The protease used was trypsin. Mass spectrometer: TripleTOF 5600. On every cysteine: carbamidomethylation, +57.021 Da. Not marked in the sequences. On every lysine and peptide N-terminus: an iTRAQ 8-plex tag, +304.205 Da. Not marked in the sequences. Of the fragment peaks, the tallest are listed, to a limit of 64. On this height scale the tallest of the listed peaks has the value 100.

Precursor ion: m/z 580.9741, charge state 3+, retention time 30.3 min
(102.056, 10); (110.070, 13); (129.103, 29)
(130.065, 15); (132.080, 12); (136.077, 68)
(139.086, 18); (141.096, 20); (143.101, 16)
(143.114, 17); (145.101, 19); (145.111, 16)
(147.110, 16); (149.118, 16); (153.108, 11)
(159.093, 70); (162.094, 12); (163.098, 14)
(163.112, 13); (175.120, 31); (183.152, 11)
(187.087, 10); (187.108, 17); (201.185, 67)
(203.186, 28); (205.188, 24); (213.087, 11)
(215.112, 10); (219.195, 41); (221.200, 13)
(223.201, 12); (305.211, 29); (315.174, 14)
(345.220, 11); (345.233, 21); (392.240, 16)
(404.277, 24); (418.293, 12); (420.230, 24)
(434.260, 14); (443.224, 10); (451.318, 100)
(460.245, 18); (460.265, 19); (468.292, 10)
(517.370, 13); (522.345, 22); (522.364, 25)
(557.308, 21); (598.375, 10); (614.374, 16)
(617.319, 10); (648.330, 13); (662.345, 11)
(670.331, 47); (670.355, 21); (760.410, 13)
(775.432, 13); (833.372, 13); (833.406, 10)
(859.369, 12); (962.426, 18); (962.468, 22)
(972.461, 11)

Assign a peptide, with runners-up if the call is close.
#1 SYDYEAWAK | 0.99

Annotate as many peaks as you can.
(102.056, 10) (immonium E); (110.070, 13) (?); (129.103, 29) (?)
(130.065, 15) (?); (132.080, 12) (?); (136.077, 68) (immonium Y)
(139.086, 18) (?); (141.096, 20) (?); (143.101, 16) (?)
(143.114, 17) (?); (145.101, 19) (?); (145.111, 16) (?)
(147.110, 16) (?); (149.118, 16) (?); (153.108, 11) (?)
(159.093, 70) (immonium W); (162.094, 12) (?); (163.098, 14) (?)
(163.112, 13) (?); (175.120, 31) (?); (183.152, 11) (?)
(187.087, 10) (?); (187.108, 17) (?); (201.185, 67) (?)
(203.186, 28) (?); (205.188, 24) (?); (213.087, 11) (?)
(215.112, 10) (?); (219.195, 41) (?); (221.200, 13) (?)
(223.201, 12) (?); (305.211, 29) (cleaved tag); (315.174, 14) (?)
(345.220, 11) (?); (345.233, 21) (?); (392.240, 16) (b1)
(404.277, 24) (?); (418.293, 12) (?); (420.230, 24) (?)
(434.260, 14) (?); (443.224, 10) (?); (451.318, 100) (y1)
(460.245, 18) (?); (460.265, 19) (?); (468.292, 10) (?)
(517.370, 13) (?); (522.345, 22) (?); (522.364, 25) (y2)
(557.308, 21) (?); (598.375, 10) (?); (614.374, 16) (?)
(617.319, 10) (?); (648.330, 13) (?); (662.345, 11) (?)
(670.331, 47) (b3); (670.355, 21) (?); (760.410, 13) (?)
(775.432, 13) (?); (833.372, 13) (?); (833.406, 10) (b4)
(859.369, 12) (?); (962.426, 18) (b5); (962.468, 22) (?)
(972.461, 11) (?)